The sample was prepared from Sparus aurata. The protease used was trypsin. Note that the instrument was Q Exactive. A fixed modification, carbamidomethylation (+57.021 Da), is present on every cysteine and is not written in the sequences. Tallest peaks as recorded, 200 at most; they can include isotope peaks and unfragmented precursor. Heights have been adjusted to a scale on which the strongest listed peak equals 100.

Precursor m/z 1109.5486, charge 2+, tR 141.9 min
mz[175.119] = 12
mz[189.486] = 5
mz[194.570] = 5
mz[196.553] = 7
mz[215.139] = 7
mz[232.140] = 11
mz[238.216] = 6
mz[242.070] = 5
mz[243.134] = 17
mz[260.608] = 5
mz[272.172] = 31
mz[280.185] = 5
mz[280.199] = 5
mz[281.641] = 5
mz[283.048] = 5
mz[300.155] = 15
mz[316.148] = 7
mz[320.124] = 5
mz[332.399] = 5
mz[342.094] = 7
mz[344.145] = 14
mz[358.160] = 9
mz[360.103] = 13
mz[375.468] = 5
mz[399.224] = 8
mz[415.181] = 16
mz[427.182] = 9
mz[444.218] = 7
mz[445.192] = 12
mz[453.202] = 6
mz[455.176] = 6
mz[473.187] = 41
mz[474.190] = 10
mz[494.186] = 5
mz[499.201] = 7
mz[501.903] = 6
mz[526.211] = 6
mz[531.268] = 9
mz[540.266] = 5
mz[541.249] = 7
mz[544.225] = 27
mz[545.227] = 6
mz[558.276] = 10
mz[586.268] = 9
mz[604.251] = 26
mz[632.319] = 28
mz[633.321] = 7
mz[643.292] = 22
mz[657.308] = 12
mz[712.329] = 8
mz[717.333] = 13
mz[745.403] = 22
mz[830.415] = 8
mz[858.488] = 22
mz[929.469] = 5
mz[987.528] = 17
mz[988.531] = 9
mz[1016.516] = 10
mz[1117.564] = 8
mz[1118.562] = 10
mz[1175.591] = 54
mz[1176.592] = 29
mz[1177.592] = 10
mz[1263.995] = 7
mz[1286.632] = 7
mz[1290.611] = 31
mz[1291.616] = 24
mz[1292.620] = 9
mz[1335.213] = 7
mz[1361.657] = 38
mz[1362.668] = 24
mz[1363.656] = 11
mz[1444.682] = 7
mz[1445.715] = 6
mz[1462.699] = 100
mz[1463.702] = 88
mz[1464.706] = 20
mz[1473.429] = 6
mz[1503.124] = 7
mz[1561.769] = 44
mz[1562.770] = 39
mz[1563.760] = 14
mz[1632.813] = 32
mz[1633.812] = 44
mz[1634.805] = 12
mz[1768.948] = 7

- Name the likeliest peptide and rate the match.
  1. IEDDIAVTADGMELLTCVPR | highly likely

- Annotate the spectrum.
  175.119 [y1]; 215.139 [a2]; 243.134 [b2]; 272.172 [y2]; 300.155 [DIA internal]; 342.094 [EDD-H2O internal]; 344.145 [DDI internal]; 358.160 [b3]; 360.103 [EDD internal]; 399.224 [DIAV internal]; 415.181 [DDIA internal]; 445.192 [a4]; 455.176 [b4-H2O]; 473.187 [b4]; 474.190 [b4 isotope]; 531.268 [y4]; 558.276 [a5]; 586.268 [b5]; 632.319 [y5]; 633.321 [y5 isotope]; 657.308 [b6]; 745.403 [y6]; 858.488 [y7]; 987.528 [y8]; 988.531 [y8 isotope]; 1118.562 [y9]; 1175.591 [y10]; 1176.592 [y10 isotope]; 1177.592 [y10 2nd isotope]; 1290.611 [y11]; 1291.616 [y11 isotope]; 1292.620 [y11 2nd isotope]; 1361.657 [y12]; 1362.668 [y12 isotope]; 1444.682 [y13-H2O]; 1462.699 [y13]; 1463.702 [y13 isotope]; 1464.706 [y13 2nd isotope]; 1561.769 [y14]; 1562.770 [y14 isotope]; 1632.813 [y15]; 1633.812 [y15 isotope]; 1634.805 [y15 2nd isotope]

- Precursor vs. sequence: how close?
  By calculation the m/z is 1109.5401, which means an error of +7.6 ppm.

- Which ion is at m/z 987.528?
  The signal at m/z 987.528 corresponds to y8, namely the last 8 residues (ELLTCVPR), charge 1+.

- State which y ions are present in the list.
  y1, y2, y4, y5, y6, y7, y8, y9, y10, y11, y12, y13, y14 and y15.